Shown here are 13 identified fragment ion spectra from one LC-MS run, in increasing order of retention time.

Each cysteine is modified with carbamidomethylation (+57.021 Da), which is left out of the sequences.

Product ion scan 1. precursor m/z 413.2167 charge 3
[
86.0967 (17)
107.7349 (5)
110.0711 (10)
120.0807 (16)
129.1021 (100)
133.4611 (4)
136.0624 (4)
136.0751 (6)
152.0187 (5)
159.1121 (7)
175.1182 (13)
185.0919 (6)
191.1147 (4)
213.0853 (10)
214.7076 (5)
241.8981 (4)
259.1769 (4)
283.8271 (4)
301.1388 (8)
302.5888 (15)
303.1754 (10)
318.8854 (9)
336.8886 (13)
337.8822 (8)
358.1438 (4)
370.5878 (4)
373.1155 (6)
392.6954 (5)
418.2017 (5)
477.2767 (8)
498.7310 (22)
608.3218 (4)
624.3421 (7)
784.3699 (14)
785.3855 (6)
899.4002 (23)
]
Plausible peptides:
- LKPDCFSSKR: confident
Precursor error: -0.2 ppm; Matched intensity: 33%; Protein: linoleate 8R-lipoxygenase (ASPBRDRAFT_127895, A0A1L9UH05); Measured neutral mass: 1236.628 Da; Stretches of unproven order: L1-K2, S7-K9
Fragment annotation: 899.4002 (y7), 498.7310 (y8++), 86.0967 (immonium L/I), 120.0807 (immonium F), 784.3699 (y6), 175.1182 (y1), 477.2767 (y4), 624.3421 (y5), 373.1155 (internal-PDC), 392.6954 (y6++)

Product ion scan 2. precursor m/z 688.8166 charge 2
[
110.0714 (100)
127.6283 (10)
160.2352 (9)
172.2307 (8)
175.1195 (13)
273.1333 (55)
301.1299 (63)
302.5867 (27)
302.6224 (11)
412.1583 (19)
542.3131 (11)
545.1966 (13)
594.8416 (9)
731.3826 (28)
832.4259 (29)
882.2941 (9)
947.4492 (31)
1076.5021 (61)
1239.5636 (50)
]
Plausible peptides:
- HYEDTPICSVR: confident
Precursor error: -0.3 ppm; Matched intensity: 83%; Protein: ATP-dependent 6-phosphofructokinase (ASPBRDRAFT_58280, A0A1L9U9F6); Measured neutral mass: 1375.619 Da; Stretches of unproven order: P6-V10
Fragment annotation: 110.0714 (immonium H), 301.1299 (b2), 1076.5021 (y9), 273.1333 (a2), 1239.5636 (y10), 947.4492 (y8), 832.4259 (y7), 731.3826 (y6), 412.1583 (b3-H2O), 545.1966 (b4), 175.1195 (y1)

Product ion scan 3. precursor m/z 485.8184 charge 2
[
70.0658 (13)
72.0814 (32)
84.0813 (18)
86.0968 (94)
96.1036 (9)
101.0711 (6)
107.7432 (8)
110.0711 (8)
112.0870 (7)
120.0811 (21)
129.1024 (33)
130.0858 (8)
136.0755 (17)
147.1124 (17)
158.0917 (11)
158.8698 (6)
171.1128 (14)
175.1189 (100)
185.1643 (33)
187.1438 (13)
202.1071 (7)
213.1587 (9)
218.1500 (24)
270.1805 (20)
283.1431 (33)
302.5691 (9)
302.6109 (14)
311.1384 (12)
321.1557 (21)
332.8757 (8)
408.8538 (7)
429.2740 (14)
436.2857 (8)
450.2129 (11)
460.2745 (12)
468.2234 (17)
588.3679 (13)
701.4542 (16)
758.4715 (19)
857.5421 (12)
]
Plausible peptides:
- IGVIKLEAK: confident
Precursor error: -0.0 ppm; Matched intensity: 43%; Protein: General stress protein FMN-binding split barrel domain-containing protein (ASPBRDRAFT_28729, A0A1L9UP40); Measured neutral mass: 969.622 Da; Stretches of unproven order: L6-E7
Fragment annotation: 86.0968 (immonium L/I), 129.1024 (y1-H2O), 72.0814 (immonium V), 218.1500 (y2), 270.1805 (b3), 84.0813 (immonium K-NH3), 147.1124 (y1), 701.4542 (y6), 171.1128 (b2), 429.2740 (y8++), 588.3679 (y5), 857.5421 (y8), 460.2745 (y4), 130.0858 (y1-NH3)

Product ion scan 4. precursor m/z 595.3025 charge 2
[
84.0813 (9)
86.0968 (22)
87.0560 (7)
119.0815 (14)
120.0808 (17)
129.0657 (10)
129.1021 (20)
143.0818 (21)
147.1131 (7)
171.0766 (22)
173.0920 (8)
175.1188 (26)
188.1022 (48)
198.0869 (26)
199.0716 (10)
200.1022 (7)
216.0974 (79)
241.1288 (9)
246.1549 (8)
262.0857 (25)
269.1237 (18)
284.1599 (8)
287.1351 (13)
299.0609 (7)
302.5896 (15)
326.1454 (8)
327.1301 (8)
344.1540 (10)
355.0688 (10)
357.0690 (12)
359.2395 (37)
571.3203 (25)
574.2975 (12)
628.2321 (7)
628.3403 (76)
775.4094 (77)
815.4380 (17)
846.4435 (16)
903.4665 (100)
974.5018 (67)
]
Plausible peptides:
- NTAGAFGPDLAR: confident
Precursor error: +1.4 ppm; Matched intensity: 77%; Protein: Sphingolipid long chain base-responsive protein PIL1 (ASPBRDRAFT_673367, A0A1L9UMG1); Measured neutral mass: 1188.590 Da; Stretches of unproven order: N1-T2, P8-D9
Fragment annotation: 903.4665 (y9), 216.0974 (b2), 775.4094 (y7), 628.3403 (y6), 974.5018 (y10), 188.1022 (a2), 359.2395 (y3), 198.0869 (b2-H2O), 175.1188 (y1), 571.3203 (y5), 86.0968 (immonium L/I), 269.1237 (b3-H2O), 120.0808 (immonium F), 846.4435 (y8), 287.1351 (b3), 344.1540 (b4), 199.0716 (b2-NH3), 129.0657 (internal-AG), 246.1549 (y2), 327.1301 (b4-NH3), 173.0920 (internal-TA), 326.1454 (b4-H2O), 200.1022 (internal-AGA), 87.0560 (a1)

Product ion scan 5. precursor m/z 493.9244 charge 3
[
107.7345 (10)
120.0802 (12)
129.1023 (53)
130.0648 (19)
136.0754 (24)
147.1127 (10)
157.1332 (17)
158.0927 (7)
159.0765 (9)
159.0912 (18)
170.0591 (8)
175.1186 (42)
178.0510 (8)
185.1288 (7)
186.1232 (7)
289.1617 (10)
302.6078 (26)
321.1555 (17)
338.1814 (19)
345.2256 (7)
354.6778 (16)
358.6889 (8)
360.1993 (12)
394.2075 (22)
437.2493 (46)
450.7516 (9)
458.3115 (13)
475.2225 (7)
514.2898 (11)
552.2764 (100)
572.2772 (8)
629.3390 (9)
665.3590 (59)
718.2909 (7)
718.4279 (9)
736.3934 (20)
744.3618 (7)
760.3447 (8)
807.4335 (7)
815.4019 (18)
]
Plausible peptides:
- DKKWDAALDVYR: confident
Precursor error: -0.3 ppm; Matched intensity: 56%; Protein: Nephrocystin 3-like N-terminal domain-containing protein (ASPBRDRAFT_162737, A0A1L9U5M6); Measured neutral mass: 1478.751 Da; Stretches of unproven order: D1-D5
Fragment annotation: 552.2764 (y4), 665.3590 (y5), 437.2493 (y3), 175.1186 (y1), 136.0754 (immonium Y), 736.3934 (y6), 338.1814 (y2), 815.4019 (b7), 159.0912 (immonium W), 157.1332 (internal-AL-CO), 321.1555 (y2-NH3), 807.4335 (y7), 158.0927 (y1-NH3), 185.1288 (internal-AL), 744.3618 (b6)

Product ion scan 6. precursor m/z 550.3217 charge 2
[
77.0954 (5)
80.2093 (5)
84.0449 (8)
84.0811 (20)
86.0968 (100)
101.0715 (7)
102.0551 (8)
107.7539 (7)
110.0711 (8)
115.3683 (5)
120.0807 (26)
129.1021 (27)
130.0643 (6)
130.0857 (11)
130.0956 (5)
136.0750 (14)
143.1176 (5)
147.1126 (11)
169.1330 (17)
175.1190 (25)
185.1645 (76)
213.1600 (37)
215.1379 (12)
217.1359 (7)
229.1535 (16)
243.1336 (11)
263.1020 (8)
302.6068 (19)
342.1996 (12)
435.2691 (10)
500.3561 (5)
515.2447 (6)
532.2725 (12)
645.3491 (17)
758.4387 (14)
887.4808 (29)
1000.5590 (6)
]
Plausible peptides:
- VLEILQQEK: confident
Precursor error: +0.3 ppm; Matched intensity: 69%; Protein: Structural maintenance of chromosomes protein (ASPBRDRAFT_51932, A0A1L9UXG0); Measured neutral mass: 1098.629 Da; Stretches of unproven order: Q6-E8
Fragment annotation: 86.0968 (immonium L/I), 185.1645 (a2), 213.1600 (b2), 887.4808 (y7), 129.1021 (y1-H2O), 84.0811 (immonium K-NH3), 645.3491 (y5), 758.4387 (y6), 215.1379 (internal-LE-CO), 532.2725 (y4), 342.1996 (b3), 147.1126 (y1), 130.0857 (y1-NH3), 243.1336 (internal-LE), 84.0449 (immonium E-H2O), 102.0551 (immonium E), 101.0715 (immonium Q), 1000.5590 (y8), 515.2447 (y4-NH3)

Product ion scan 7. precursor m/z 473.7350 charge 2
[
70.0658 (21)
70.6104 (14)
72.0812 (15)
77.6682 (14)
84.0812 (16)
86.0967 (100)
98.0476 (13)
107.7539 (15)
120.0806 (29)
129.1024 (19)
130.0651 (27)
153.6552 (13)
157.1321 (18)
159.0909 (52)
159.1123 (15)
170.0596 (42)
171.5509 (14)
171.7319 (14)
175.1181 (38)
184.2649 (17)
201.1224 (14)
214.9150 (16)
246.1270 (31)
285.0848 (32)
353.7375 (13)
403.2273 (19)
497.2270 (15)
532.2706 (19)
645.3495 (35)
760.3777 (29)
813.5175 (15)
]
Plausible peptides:
- WDIELDR: confident
Precursor error: -0.2 ppm; Matched intensity: 39%; Protein: Phosphotransferase (ASPBRDRAFT_136807, A0A1L9U595); Measured neutral mass: 945.455 Da; Stretches of unproven order: L5-D6
Fragment annotation: 86.0967 (immonium L/I), 159.0909 (immonium W), 175.1181 (y1), 645.3495 (y5), 760.3777 (y6), 532.2706 (y4), 403.2273 (y3)

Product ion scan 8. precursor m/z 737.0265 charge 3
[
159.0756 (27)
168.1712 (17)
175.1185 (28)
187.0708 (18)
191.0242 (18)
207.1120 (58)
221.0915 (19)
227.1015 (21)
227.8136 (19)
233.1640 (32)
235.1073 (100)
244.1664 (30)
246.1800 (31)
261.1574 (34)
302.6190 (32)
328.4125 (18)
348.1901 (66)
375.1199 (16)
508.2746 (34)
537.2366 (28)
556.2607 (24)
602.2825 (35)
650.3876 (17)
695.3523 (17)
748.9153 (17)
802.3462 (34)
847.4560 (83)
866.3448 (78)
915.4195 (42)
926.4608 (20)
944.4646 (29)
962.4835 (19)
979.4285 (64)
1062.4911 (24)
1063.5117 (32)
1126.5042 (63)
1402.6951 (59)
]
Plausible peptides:
- SAYGEGNKPELTDPELFDVK: fairly confident
Precursor error: -0.4 ppm; Matched intensity: 29%; Protein: Glutamate synthase [NADH] (ASPBRDRAFT_195651, A0A1L9UMR5); Measured neutral mass: 2208.058 Da; Stretches of unproven order: S1-A2, G4-K8, P9-L11, P14-L16, F17-D18, V19-K20
Fragment annotation: 847.4560 (y7), 1402.6951 (y12), 602.2825 (internal-PELFD), 508.2746 (y4), 1063.5117 (y9), 246.1800 (y2), 944.4646 (y17++), 159.0756 (b2), 556.2607 (internal-PELTD), 962.4835 (y8)

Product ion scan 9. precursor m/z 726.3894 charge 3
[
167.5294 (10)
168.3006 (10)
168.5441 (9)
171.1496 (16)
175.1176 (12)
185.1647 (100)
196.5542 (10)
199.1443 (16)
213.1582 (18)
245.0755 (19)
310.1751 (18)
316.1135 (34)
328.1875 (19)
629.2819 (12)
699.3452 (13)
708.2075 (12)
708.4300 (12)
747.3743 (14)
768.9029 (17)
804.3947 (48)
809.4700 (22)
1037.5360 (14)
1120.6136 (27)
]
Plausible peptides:
- IVDEALKQCPDVTSVLVYK: fairly confident
Precursor error: +0.6 ppm; Matched intensity: 59%; Protein: Acetyl-coenzyme A synthetase (ASPBRDRAFT_43884, A0A1L9UH34); Measured neutral mass: 2176.146 Da; Stretches of unproven order: I1-V2, E4-L6, K7-C9, P10-V12, S14-V17, Y18-K19
Fragment annotation: 185.1647 (a2), 316.1135 (internal-DEA), 1120.6136 (y10), 809.4700 (y7), 245.0755 (internal-DE), 328.1875 (b3), 213.1582 (b2), 310.1751 (y2), 768.9029 (y13++), 708.4300 (y6)

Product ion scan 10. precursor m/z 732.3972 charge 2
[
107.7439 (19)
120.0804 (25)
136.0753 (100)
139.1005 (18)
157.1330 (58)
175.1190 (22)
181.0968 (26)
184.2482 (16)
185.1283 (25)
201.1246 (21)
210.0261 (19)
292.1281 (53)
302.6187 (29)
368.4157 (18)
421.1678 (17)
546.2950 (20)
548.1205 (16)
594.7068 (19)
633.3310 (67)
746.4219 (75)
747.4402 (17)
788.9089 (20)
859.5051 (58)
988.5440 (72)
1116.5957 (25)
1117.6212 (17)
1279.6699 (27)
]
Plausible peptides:
- AIYQEIISNAVSR: confident
Precursor error: +1.3 ppm; Matched intensity: 69%; Protein: NAD-specific glutamate dehydrogenase (ASPBRDRAFT_51188, A0A1L9UUL6); Measured neutral mass: 1462.780 Da; Stretches of unproven order: A1-I2, N9-S12
Fragment annotation: 136.0753 (immonium Y), 746.4219 (y7), 988.5440 (y9), 633.3310 (y6), 157.1330 (a2), 859.5051 (y8), 292.1281 (internal-YQ), 1279.6699 (y11), 185.1283 (b2), 1116.5957 (y10), 175.1190 (y1), 201.1246 (internal-IS), 546.2950 (y5)

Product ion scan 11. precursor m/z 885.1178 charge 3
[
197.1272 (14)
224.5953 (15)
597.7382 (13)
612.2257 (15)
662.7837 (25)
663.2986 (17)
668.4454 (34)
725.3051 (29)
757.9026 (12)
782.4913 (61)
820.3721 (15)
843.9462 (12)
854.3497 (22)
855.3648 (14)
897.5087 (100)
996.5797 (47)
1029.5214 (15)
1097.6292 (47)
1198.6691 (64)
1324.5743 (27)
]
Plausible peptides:
- TDEHELEGGSSLSLTTVDNPVILAR: fairly confident
Precursor error: +2.8 ppm; Matched intensity: 84%; Protein: Nuclear pore protein (ASPBRDRAFT_35918, A0A1L9UYV9); Measured neutral mass: 2652.332 Da; Stretches of unproven order: T1-E5, G8-L14, P20-R25
Fragment annotation: 897.5087 (y8), 1198.6691 (y11), 782.4913 (y7), 1097.6292 (y10), 996.5797 (y9), 668.4454 (y6), 725.3051 (b6), 1324.5743 (b13-H2O), 662.7837 (b13-H2O++), 854.3497 (b7), 612.2257 (b5), 820.3721 (b16-H2O++), 197.1272 (internal-PV)

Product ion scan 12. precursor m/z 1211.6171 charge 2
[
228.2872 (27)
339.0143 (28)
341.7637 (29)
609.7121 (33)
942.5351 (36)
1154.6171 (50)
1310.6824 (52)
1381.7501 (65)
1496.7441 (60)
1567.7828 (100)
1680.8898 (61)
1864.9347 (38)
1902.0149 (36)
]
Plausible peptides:
- QGDAGEALLADAVGPDQINEIVAR: fairly confident
Precursor error: +2.5 ppm; Matched intensity: 69%; Protein: Clp R domain-containing protein (ASPBRDRAFT_442369, A0A1L9URA5); Measured neutral mass: 2421.220 Da; Stretches of unproven order: Q1-L8, V13-G14, P15-D16, Q17-R24
Fragment annotation: 1567.7828 (y15), 1381.7501 (y13), 1680.8898 (y16), 1496.7441 (y14), 1310.6824 (y12), 1154.6171 (y10), 942.5351 (y8)

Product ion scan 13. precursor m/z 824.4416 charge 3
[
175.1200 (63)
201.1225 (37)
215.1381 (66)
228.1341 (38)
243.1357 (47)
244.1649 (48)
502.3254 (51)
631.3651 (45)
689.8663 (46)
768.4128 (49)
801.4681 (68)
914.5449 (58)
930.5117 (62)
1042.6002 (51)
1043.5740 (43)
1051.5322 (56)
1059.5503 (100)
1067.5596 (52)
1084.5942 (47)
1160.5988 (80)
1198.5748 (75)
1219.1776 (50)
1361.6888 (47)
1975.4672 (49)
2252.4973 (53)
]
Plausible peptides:
- ELTGLKEVDVNLTEEAVEELIK: fairly confident
Precursor error: -1.0 ppm; Matched intensity: 48%; Protein: Lon protease homolog, mitochondrial (PIM1, A0A1L9UXC6); Measured neutral mass: 2470.303 Da; Stretches of unproven order: E1-L2, T3-V10, N11-L12, A16-V17, E19-K22
Fragment annotation: 1059.5503 (y9), 1160.5988 (y10), 801.4681 (y7), 215.1381 (a2), 930.5117 (y8), 1067.5596 (b10-NH3), 502.3254 (y4), 1084.5942 (b10), 243.1357 (b2), 631.3651 (y5), 228.1341 (internal-NL)

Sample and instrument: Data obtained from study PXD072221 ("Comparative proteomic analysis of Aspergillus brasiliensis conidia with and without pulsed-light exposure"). Organism of origin: Aspergillus brasiliensis CBS 101740. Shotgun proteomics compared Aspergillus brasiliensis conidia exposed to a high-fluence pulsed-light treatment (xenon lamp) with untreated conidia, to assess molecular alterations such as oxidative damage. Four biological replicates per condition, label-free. Recorded for this sample: strain: CBS 101740; material: conidia; treatment: untreated control; dose: 0 J/cm2. Protease for the digest: trypsin. Tandem mass spectra were obtained on Q Exactive HF.